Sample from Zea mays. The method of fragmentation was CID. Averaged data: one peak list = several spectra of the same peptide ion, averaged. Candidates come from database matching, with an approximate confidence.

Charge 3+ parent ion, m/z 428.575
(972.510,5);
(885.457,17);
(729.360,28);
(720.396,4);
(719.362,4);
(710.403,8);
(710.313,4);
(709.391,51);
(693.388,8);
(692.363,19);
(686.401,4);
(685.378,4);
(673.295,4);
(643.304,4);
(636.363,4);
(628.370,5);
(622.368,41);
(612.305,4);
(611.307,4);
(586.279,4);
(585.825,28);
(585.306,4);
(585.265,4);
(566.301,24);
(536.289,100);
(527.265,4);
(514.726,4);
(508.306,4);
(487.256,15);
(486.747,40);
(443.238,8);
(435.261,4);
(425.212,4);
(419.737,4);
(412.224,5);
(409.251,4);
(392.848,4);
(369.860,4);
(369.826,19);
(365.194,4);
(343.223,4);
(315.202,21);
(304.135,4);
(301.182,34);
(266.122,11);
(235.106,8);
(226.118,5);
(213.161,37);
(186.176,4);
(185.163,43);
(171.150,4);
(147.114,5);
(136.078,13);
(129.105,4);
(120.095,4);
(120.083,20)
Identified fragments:
129.105 → y1-H2O
136.078 → Imm-Y
147.114 → y1
185.163 → a2
213.161 → b2
226.118 → QP internal
266.122 → HQ internal
301.182 → y3
365.194 → y6^2
412.224 → y4-NH3
443.238 → y8^2
486.747 → y9^2
487.256 → y9^2 13C
527.265 → y10-H2O^2
536.289 → y10^2
566.301 → y5
585.825 → y11^2
729.360 → y6
885.457 → y8
972.510 → y9
Peptide call: IVVSGVYHQPGK
Probability correct: 0.99
Modified residues: none | Molecular formula: C59H94N16O16 | Matched intensity: 59%